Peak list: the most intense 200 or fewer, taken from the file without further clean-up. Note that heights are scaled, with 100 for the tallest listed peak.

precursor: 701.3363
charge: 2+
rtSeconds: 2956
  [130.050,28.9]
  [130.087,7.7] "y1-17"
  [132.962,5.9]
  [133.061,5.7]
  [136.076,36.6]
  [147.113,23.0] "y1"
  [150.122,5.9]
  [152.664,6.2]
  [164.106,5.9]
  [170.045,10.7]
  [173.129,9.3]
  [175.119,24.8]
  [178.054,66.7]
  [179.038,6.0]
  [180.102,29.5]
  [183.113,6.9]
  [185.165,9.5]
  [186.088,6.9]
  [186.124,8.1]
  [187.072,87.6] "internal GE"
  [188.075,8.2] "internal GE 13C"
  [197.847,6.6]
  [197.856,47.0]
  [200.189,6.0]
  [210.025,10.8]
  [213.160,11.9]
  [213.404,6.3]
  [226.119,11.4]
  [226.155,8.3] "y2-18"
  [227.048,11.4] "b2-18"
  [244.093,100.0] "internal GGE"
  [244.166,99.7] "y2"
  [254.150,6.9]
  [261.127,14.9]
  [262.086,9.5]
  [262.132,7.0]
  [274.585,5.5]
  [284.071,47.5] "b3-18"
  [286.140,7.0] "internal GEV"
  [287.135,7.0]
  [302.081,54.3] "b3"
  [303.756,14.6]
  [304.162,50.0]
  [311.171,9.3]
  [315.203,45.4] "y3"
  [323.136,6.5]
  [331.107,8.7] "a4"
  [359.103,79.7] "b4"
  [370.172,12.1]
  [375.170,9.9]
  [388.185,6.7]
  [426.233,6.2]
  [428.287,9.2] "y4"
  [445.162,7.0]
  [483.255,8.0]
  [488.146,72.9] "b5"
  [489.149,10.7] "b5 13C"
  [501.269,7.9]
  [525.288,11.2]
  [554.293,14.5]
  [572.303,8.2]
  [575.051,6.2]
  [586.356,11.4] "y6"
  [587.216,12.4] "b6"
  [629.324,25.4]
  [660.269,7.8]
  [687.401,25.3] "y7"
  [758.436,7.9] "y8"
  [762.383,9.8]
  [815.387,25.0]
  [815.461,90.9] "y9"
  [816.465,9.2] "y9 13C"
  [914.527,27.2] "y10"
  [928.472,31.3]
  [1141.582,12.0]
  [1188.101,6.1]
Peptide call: C[+39.9949]TGGEVGATSALAPK
Confidence: likely, 75%

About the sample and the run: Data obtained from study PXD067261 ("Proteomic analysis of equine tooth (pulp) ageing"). This sample is of Equus caballus origin. The sample: material: dental pulp of cheek tooth; extract: guanidine hydrochloride extract. For digestion, trypsin was used. Spectrometer: Q Exactive HF.